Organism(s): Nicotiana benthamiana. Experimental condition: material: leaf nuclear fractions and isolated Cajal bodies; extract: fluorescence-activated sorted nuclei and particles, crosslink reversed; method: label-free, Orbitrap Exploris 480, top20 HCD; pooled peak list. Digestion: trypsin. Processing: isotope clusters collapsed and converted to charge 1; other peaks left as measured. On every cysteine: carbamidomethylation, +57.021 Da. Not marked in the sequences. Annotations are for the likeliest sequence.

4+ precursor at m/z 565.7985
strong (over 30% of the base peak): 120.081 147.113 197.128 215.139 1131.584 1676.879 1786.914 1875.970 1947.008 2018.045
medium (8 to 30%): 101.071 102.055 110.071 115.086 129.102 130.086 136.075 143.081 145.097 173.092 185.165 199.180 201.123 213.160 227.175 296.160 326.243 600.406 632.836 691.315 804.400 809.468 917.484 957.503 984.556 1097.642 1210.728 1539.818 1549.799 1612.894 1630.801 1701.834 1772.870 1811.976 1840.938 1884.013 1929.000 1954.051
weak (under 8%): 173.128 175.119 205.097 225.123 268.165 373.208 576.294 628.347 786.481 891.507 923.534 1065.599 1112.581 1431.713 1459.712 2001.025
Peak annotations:
147.11	y1 +K
923.53	y8
1539.82	y13
1676.88	y14 +H
1875.97	y16 +AQ
1947.01	y17 +A
2018.05	y18 +A
1701.83	b15
129.10	y1-H2O
130.09	y1-NH3
1786.91	y15-H2O
1811.98	y16-CH4SO
1929.00	y17-H2O
1954.05	y18-CH4SO
2001.03	y18-NH3
225.12	b2-H2O
296.16	b3-H2O
102.06	a1
215.14	a2
115.09	int AA-CO
143.08	int AA
101.07	imm Q
110.07	imm H
Leading candidate: ELAAAQHDLQM(+15.99)LHVQIEAVK (confidence 90%)
Calculated monoisotopic mass: 2259.1682 Da
Error: -1.4 ppm
Backbone bonds with an ion: 8 of 19
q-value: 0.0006
Observed mass: 2259.165 Da
Residues the ladder does not order: E1-L2, A5-Q6, D8-L12, H13-Q15, I16-V19